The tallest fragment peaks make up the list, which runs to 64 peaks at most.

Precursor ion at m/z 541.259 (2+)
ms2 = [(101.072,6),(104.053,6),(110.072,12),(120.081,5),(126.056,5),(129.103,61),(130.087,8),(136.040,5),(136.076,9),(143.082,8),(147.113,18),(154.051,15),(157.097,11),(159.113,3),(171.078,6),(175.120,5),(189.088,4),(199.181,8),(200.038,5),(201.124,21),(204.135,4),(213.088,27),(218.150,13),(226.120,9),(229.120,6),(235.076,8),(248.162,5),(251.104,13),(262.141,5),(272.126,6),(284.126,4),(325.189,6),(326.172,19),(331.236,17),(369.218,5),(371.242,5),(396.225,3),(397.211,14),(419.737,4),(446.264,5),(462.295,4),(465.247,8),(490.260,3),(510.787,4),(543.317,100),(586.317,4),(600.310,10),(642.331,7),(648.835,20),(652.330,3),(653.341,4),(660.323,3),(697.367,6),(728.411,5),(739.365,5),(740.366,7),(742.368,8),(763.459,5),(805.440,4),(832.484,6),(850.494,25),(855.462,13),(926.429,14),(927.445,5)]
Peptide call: GVDASFDSVGK [fairly high]
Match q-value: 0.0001; Protein: Probable quinone oxidoreductase (ZTA1, P38230); Location: 217-227
Ion assignments: {"y1": 147.113, "y2": 204.135, "y6": 652.330, "y7": 739.365, "b2": 157.097, "b3": 272.126, "y1-NH3": 130.087, "a2": 129.103, "F immonium": 120.081}

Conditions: This sample is of Saccharomyces cerevisiae origin. The sample: material: mitochondria; method: Orbitrap Exploris 480, DDA positive mode. The enzyme used for digestion was trypsin.